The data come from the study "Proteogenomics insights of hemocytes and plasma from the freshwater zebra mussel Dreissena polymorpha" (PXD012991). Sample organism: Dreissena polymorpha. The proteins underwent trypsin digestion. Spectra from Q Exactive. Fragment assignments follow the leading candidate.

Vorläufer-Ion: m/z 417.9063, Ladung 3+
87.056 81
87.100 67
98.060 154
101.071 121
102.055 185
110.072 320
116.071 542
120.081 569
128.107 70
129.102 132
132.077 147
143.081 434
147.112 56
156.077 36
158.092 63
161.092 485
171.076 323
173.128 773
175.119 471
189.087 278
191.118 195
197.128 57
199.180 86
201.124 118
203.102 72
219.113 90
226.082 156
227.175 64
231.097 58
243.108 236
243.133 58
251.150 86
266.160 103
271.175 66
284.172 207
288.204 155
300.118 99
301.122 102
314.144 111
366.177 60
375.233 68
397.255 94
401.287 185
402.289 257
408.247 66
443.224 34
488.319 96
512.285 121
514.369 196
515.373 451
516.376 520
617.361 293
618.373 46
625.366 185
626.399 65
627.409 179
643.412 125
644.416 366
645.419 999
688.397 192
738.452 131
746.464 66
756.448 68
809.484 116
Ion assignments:
  147.112 y1 +K
  284.172 y2 +H
  397.255 y3 +L
  512.285 y4 +D
  625.366 y5 +L
  738.452 y6 +L
  809.484 y7 +A
  201.124 b2 +TV
  443.224 b4 +NQ
  129.102 y1-H2O
  266.160 y2-H2O
  173.128 a2
  87.056 imm N
  101.071 imm Q
  110.072 imm H
Possible peptides:
- TVNQALLDLHK [very high]
Modifications: none
Share of listed intensity explained: 21%
Bonds covered: 8 of 10
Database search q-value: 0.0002
From protein: Ferritin (DPMN_005114, A0A9D4RTK9)
Location: 107-117
Observed mass: 1250.697 Da